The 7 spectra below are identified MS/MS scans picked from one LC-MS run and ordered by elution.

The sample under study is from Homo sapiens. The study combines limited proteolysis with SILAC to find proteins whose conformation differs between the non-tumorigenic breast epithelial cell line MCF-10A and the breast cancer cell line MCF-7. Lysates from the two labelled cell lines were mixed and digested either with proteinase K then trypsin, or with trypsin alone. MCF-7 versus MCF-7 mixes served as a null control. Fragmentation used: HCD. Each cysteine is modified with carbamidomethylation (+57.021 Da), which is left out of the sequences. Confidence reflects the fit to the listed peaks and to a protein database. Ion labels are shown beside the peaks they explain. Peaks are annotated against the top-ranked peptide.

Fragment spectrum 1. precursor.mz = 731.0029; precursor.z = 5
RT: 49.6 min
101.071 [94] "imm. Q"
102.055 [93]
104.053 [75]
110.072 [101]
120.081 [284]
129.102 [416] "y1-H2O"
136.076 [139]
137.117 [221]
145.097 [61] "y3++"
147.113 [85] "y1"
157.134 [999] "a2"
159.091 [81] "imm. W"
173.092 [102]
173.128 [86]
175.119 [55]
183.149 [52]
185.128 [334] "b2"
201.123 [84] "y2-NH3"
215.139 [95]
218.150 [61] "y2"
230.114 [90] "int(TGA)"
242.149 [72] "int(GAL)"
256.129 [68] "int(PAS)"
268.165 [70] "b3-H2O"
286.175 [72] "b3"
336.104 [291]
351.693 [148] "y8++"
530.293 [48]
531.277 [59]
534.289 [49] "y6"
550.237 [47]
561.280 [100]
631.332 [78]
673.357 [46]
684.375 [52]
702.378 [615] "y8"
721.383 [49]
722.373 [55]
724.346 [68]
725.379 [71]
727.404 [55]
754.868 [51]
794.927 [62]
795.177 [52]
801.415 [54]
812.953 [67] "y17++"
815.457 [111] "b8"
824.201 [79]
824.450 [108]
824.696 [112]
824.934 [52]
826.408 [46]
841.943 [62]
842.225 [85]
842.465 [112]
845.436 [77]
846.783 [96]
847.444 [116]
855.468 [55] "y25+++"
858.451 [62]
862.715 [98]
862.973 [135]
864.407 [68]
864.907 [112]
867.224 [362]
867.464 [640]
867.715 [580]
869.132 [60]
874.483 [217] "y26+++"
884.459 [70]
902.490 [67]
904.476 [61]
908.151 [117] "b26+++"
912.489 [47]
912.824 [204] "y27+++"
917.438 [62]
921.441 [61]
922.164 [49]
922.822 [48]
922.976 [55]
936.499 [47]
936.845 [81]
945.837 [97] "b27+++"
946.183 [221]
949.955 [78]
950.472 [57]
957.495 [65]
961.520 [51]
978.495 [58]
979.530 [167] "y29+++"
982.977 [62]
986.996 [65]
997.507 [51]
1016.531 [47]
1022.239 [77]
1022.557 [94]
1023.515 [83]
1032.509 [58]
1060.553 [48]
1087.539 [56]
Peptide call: AITATQKTVDGPSGKLWRDGRGALQNIIPASTGAAK with an M+1 precursor
Probability: 85%
Monoisotopic mass: 3648.9700 Da | Protein: Glyceraldehyde-3-phosphate dehydrogenase (GAPDH, P04406) | Organism: Homo sapiens | Order not shown by the fragments: A1-I2, A4-K7, P12-D19, G20-N26, P29-A30, S31-G33

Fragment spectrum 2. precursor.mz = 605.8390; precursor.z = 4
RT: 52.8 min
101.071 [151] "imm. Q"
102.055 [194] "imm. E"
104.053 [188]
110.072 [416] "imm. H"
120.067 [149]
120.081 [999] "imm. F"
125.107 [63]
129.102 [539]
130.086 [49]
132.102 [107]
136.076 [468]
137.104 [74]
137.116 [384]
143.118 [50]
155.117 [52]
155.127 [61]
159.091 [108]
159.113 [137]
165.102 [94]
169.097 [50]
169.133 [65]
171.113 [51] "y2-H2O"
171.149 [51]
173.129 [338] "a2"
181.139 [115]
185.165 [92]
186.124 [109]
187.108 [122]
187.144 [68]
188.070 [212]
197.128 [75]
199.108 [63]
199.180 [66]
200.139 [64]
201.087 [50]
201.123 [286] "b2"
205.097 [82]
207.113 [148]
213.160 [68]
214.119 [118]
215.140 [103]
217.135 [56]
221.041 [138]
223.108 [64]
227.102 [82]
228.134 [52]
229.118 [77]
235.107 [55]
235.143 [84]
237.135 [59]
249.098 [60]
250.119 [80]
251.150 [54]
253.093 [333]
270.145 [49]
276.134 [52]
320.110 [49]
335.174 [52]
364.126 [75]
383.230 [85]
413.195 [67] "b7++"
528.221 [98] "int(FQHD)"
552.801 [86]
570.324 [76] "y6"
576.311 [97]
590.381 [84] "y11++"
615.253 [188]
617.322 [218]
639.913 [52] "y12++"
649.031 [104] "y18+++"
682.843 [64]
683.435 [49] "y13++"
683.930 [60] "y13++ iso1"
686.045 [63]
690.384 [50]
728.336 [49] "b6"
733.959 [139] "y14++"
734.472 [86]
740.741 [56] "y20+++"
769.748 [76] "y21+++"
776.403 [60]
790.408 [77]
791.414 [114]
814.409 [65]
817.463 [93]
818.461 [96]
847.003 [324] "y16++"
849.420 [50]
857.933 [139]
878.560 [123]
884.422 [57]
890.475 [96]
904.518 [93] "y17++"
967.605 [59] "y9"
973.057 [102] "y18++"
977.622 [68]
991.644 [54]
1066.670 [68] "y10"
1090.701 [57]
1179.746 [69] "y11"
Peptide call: LSFQHDPETSVLVLRKPGINVA
Probability: 99%
Monoisotopic mass: 2419.3223 Da | Protein: Neutral alpha-glucosidase AB (GANAB, Q14697) | Organism: Homo sapiens | Order not shown by the fragments: F3-Q4, L14-K16, P17-A22

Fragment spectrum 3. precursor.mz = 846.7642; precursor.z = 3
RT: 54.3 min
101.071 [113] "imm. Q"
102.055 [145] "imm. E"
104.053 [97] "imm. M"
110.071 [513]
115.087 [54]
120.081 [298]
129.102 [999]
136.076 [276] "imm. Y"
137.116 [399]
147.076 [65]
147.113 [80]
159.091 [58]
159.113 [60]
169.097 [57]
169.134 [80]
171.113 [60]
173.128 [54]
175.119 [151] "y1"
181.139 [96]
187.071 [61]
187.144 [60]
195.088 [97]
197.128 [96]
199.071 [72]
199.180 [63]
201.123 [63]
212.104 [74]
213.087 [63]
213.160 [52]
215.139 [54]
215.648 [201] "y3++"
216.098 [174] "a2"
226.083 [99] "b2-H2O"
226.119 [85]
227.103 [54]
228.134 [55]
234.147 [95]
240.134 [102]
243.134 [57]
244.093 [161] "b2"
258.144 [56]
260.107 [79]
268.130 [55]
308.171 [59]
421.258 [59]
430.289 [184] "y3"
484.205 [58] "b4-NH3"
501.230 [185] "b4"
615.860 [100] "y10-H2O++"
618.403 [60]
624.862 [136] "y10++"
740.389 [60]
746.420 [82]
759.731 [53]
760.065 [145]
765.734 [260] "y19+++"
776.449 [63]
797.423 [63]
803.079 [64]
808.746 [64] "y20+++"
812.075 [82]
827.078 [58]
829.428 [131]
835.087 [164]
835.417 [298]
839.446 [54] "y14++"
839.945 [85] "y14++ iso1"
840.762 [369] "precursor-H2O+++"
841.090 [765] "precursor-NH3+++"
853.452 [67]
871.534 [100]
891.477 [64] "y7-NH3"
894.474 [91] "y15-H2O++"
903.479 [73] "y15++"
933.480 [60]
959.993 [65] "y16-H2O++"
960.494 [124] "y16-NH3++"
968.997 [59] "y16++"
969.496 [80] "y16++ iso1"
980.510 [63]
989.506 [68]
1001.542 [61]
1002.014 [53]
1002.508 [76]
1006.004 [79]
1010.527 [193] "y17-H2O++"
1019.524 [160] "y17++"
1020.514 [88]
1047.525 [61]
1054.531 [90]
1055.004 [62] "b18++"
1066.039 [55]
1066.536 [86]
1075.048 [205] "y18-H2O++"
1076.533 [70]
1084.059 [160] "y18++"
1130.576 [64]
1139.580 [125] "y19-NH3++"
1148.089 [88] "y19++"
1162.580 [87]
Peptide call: NEKETMQSLNDRLASYLDRVR
Probability: 90%
Monoisotopic mass: 2537.2656 Da | Protein: Keratin, type I cytoskeletal 18 (KRT18, P05783) | Organism: Homo sapiens | Order not shown by the fragments: S8-D11, R12-D18, R19-V20

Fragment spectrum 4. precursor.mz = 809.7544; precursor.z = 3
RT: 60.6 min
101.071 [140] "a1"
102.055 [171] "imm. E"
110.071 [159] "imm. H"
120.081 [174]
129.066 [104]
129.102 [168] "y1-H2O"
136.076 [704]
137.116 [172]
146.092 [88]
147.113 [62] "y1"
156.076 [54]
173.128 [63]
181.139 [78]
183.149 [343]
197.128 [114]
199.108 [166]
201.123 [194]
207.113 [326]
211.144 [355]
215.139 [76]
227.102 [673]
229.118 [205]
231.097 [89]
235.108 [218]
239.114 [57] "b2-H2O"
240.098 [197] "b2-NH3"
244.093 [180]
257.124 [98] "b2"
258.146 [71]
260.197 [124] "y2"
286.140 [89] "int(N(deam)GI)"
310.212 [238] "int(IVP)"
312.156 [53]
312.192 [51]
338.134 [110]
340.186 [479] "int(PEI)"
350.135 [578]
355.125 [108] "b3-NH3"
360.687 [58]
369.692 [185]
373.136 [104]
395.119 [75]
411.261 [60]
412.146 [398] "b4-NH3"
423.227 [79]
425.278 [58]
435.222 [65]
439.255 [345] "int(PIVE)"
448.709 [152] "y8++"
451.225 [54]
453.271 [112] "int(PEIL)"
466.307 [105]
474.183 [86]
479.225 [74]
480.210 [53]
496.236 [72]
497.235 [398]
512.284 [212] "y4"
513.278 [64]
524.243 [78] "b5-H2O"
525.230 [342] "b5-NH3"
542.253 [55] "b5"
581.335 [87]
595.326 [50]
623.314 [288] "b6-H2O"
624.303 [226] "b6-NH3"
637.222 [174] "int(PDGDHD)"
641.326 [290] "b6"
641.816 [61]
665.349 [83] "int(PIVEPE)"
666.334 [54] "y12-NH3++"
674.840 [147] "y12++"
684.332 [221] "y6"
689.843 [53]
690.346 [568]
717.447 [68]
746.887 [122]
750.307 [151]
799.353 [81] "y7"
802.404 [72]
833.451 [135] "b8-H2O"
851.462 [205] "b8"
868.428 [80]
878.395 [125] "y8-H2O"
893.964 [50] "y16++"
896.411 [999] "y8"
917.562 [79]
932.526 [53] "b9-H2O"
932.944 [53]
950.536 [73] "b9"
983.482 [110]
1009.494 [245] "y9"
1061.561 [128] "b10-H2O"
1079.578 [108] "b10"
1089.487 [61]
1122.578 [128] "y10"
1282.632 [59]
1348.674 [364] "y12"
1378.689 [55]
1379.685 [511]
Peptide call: QQN(deam)GIVPIVEPEILPDGDHDLK
Probability: 99%
Monoisotopic mass: 2426.2329 Da | Order not shown by the fragments: N3-I5, P7-I8, P11-E12, G17-D18, H19-D20

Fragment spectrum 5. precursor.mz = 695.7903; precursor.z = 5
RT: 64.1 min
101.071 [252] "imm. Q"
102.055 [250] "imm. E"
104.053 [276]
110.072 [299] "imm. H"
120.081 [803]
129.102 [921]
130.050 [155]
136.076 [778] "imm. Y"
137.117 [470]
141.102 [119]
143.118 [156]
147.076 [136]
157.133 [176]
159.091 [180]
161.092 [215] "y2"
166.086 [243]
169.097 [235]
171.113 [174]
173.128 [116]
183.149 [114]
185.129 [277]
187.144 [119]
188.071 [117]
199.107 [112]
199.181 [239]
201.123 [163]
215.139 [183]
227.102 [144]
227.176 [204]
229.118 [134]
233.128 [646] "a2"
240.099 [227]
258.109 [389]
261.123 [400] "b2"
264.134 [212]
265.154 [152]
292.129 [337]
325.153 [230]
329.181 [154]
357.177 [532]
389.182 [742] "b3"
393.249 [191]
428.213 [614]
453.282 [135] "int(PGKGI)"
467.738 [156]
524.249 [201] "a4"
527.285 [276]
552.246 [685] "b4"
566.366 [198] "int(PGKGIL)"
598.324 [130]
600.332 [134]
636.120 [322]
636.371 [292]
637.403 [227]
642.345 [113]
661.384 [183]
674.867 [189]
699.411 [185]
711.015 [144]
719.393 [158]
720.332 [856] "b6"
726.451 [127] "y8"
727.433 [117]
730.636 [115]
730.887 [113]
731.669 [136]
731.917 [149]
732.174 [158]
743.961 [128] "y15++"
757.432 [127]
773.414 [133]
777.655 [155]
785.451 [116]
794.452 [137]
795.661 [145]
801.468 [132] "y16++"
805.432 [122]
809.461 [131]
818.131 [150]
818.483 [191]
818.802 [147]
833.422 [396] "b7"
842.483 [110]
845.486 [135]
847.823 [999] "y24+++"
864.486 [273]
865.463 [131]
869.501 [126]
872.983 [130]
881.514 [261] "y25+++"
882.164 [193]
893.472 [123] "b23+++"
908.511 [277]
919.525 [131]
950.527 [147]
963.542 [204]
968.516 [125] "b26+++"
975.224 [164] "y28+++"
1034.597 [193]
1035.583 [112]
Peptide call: PYQYPALTPEQKKELSDIAHRIVAPGKGILAA
Probability: 90%
Monoisotopic mass: 3473.9035 Da | Protein: Fructose-bisphosphate aldolase A (ALDOA, P04075) | Organism: Homo sapiens | Order not shown by the fragments: P1-Y2, P5-A6, P9-S16, I18-V23, P25-G26, K27-L30

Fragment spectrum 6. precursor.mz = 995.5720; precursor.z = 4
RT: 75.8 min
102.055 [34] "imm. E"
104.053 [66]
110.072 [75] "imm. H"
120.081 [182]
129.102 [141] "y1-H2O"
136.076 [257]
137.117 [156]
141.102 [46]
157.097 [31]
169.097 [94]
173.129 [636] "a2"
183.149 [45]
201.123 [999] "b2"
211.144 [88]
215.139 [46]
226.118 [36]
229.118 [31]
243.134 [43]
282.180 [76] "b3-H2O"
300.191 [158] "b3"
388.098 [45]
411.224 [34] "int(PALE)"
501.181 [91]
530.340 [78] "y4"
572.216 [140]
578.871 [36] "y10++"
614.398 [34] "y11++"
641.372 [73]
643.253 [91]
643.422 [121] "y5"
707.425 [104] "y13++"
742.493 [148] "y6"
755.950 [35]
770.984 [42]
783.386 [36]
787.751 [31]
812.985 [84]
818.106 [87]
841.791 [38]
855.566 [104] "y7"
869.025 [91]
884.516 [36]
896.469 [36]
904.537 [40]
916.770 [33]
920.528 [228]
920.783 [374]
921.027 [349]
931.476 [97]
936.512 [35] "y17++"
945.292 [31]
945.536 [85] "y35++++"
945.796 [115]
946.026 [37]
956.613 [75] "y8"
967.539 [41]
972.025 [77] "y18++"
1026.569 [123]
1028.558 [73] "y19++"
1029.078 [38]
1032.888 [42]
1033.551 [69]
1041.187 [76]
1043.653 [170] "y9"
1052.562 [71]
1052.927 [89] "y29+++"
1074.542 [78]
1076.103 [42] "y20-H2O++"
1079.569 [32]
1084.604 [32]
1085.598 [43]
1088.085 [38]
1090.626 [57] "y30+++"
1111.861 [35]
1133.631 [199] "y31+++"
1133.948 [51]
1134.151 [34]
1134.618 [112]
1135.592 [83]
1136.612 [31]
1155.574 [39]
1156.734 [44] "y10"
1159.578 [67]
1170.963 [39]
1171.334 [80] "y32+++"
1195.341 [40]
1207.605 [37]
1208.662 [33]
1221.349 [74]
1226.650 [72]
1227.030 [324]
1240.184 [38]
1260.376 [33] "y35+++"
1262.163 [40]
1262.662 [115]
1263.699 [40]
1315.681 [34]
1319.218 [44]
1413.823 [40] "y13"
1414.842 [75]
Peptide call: SIVPALEIAN(deam)AHRKPLVIIAEDVDGEALSTLVLNRLK
Probability: 90%
Also possible: SIVPALEIANAHRKPLVIIAEDVDGEALSTLVLNRLK with an M+1 precursor, probability 10%
Monoisotopic mass: 3978.2518 Da | Protein: 60 kDa heat shock protein, mitochondrial (HSPD1, P10809) | Organism: Homo sapiens | Order not shown by the fragments: S1-I2, P4-A5, A9-I18, E21-D24, G25-E26, N34-K37

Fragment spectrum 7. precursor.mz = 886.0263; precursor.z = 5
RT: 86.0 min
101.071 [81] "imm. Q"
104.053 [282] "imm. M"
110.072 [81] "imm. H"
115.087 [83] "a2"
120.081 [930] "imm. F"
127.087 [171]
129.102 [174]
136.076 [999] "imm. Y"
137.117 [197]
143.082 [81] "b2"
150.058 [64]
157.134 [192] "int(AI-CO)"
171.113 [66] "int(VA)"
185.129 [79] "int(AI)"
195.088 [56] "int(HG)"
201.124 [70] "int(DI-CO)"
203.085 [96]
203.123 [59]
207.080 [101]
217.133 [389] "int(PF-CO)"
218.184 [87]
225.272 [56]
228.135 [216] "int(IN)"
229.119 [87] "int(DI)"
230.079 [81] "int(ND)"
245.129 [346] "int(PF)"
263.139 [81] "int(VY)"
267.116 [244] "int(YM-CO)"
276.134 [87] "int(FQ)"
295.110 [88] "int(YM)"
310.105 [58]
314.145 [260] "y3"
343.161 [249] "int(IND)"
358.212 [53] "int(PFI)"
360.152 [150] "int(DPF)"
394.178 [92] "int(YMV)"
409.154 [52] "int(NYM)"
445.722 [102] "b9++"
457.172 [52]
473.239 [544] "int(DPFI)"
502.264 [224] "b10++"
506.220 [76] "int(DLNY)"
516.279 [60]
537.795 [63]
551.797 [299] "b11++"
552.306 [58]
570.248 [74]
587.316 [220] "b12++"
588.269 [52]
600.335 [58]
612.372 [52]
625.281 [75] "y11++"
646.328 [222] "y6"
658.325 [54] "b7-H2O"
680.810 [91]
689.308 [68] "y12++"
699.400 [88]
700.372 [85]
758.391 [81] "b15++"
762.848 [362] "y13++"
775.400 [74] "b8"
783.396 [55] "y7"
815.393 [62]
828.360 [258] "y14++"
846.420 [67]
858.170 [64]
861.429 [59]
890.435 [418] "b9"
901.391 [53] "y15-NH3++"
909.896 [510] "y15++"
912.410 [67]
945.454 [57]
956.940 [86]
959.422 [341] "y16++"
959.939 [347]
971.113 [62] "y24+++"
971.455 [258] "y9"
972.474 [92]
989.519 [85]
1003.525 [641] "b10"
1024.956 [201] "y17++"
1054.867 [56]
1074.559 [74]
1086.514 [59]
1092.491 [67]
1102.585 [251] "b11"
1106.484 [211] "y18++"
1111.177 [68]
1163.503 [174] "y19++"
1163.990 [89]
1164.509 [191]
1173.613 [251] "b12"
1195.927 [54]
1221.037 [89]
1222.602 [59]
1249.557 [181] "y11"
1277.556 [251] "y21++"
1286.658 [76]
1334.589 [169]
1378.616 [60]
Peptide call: AAFNSGKVDIVAINDPFIDLNYMVYMFQYDSTHGKFHGT
Probability: 99%
Monoisotopic mass: 4425.0875 Da | Protein: Glyceraldehyde-3-phosphate dehydrogenase (GAPDH, P04406) | Organism: Homo sapiens | Order not shown by the fragments: F3-V8, I13-D15, P16-I18, D19-L20, Y29-D30, S31-T32, G34-F36, H37-T39